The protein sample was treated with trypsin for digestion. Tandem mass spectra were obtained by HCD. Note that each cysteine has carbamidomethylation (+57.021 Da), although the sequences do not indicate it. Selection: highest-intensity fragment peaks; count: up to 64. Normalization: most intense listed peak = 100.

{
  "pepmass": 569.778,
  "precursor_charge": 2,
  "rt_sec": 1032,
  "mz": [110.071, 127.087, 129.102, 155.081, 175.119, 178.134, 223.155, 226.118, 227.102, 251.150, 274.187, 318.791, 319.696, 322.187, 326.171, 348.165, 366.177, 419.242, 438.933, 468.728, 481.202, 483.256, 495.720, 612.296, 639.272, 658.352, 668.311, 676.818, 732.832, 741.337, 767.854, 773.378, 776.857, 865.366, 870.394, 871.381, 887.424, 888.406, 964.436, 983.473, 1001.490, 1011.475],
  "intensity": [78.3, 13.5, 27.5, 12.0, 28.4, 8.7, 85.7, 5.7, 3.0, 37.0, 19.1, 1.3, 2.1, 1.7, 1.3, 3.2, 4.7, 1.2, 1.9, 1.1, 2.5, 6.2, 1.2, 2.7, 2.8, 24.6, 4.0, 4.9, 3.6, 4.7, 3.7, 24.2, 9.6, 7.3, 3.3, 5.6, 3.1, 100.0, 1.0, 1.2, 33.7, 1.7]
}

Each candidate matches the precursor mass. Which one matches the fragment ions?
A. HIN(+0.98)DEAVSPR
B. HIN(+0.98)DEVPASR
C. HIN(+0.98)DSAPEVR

Select C (HIN(+0.98)DSAPEVR). Matching b and y ions: 9 for A, 9 for B and 12 for C.

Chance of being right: 0.99
Fragment ions: immonium H 110.071; y(1) 175.119; a(2) 223.155; int PE 227.102; b(2) 251.150; y(2) 274.187; int PEV 326.171; b(3)-H2O 348.165; b(3) 366.177; b(4) 481.202; y(4)-NH3 483.256; b(6) 639.272; y(6) 658.352; y(7) 773.378; b(8) 865.366; y(8)-H2O 870.394; y(8)-NH3 871.381; y(8) 888.406; b(9) 964.436; y(9)-H2O 983.473; y(9) 1001.490